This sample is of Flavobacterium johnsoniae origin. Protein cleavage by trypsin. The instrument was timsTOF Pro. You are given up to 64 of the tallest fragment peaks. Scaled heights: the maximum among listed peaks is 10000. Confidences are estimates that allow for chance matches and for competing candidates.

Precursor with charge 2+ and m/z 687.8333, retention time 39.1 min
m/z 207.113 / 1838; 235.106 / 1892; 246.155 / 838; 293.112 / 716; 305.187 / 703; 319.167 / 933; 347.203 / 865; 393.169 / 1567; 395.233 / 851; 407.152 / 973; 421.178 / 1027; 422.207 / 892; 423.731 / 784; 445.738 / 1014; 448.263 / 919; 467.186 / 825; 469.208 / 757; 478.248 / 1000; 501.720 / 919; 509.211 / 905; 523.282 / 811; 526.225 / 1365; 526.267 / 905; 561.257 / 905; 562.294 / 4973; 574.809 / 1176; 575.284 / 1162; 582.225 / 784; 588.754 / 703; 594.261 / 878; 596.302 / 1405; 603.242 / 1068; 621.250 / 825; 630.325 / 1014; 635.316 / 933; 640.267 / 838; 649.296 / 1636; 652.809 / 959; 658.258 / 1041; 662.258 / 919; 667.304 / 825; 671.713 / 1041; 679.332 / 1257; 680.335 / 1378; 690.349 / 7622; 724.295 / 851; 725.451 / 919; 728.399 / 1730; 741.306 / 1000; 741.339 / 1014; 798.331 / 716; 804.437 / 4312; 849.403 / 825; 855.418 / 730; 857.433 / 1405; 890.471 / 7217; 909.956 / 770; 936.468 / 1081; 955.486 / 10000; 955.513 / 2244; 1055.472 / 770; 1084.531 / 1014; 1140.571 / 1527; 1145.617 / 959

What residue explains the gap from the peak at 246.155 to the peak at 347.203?
They sit 101.048 apart, and that matches threonine (T) (residue mass 101.048).

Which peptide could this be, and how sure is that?
1) SFSYSIQNTTAR (prob. 99%)

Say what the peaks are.
246.155,y2
347.203,y3
562.294,y5
690.349,y6
890.471,y8
445.738,y8 2+
1140.571,y10
235.106,b2
635.316,y11-H2O 2+
467.186,b4-H2O
667.304,b6-H2O
207.113,a2
679.332,prec-NH3 2+

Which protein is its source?
Fjo24 (fjo24, Q8KRM9), residues 138 to 149; it is shared, with other genes numbering 1.